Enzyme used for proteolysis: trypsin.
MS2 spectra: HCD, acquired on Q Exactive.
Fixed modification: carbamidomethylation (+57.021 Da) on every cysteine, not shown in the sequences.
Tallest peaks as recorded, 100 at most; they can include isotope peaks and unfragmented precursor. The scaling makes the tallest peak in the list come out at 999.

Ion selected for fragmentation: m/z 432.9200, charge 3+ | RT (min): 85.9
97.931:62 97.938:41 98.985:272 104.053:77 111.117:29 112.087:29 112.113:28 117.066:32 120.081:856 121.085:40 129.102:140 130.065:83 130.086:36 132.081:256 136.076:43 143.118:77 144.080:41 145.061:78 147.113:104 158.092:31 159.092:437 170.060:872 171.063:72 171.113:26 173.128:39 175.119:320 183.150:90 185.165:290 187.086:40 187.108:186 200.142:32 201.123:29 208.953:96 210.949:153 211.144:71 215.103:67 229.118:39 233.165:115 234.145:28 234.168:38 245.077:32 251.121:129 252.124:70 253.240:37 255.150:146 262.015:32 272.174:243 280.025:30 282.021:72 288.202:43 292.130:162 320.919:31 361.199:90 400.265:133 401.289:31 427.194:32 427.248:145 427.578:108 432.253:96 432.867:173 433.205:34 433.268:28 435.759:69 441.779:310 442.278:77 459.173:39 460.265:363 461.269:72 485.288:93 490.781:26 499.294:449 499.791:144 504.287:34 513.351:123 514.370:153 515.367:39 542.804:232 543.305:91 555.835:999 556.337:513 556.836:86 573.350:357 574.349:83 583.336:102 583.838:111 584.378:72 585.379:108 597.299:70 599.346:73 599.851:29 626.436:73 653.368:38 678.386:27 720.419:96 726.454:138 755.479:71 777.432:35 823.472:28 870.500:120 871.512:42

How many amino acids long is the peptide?
10 amino acid residues.

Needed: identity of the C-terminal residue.
R, arginine.

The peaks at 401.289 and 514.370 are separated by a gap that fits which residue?
Spacing 113.081 -> leucine or isoleucine (L/I), residue mass 113.084.

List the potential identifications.
WIDRPDLLIR (prob. 99%)

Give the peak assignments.
imm. R-NH3 = 112.087 | y1-NH3 = 158.092 | imm. W = 159.092 | y1 = 175.119 | a2 = 272.174 | y2 = 288.202 | y3 = 401.289 | prec-NH3³⁺ = 427.248 | y7²⁺ = 441.779 | y7²⁺ iso1 = 442.278 | y8-NH3²⁺ = 490.781 | y8²⁺ = 499.294 | y8²⁺ iso1 = 499.791 | y4 = 514.370 | y9²⁺ = 555.835 | y9²⁺ iso1 = 556.337 | y9²⁺ iso2 = 556.836 | y6 = 726.454

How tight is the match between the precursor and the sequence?
Theory gives m/z 432.9189; the error is then +2.4 ppm.

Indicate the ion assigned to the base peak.
mz=555.835; ion=y9²⁺; description=the last 9 residues (IDRPDLLIR), charge 2+

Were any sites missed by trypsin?
None were missed.